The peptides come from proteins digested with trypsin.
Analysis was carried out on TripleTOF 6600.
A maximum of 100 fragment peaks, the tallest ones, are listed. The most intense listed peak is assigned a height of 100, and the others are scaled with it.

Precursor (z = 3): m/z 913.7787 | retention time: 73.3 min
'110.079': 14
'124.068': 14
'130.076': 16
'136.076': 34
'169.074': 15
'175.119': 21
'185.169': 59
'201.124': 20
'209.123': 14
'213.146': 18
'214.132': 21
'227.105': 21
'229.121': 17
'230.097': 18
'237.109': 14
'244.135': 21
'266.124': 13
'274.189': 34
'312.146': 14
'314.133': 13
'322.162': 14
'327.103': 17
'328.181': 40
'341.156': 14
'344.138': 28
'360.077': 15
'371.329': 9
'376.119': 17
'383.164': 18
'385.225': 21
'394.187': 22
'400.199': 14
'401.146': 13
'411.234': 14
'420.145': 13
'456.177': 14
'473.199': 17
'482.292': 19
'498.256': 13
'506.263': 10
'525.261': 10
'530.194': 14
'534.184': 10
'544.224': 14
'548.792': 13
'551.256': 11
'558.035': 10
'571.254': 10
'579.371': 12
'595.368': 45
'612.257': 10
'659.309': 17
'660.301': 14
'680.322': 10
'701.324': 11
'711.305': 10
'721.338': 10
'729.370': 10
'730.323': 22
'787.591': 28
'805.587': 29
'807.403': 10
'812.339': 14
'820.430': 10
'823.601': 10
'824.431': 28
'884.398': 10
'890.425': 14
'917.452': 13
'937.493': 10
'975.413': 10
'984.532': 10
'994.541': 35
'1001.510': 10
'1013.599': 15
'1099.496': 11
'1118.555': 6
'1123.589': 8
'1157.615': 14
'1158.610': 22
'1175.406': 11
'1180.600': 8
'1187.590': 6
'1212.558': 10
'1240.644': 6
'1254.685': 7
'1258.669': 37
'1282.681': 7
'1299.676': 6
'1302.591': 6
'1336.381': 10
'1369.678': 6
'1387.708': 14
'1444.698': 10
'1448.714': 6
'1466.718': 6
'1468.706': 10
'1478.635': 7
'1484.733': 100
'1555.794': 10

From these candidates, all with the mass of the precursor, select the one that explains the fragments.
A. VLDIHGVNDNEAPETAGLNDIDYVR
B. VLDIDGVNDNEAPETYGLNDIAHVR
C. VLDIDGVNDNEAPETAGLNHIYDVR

Choice B (VLDIDGVNDNEAPETYGLNDIAHVR). Matched b and y ions by option: 3 for A, 12 for B and 8 for C.

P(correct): 99%
Interpreted peaks: {"y1": 175.12, "y2": 274.19, "y4": 482.29, "y5": 595.37, "y7": 824.43, "y9": 994.54, "y10": 1157.62, "y11": 1258.67, "y12": 1387.71, "y13": 1484.73, "y14": 1555.79, "b3": 328.18, "y7-17": 807.40, "y11-18": 1240.64, "y12-18": 1369.68, "y13-18": 1466.72, "Imm-Y": 136.08}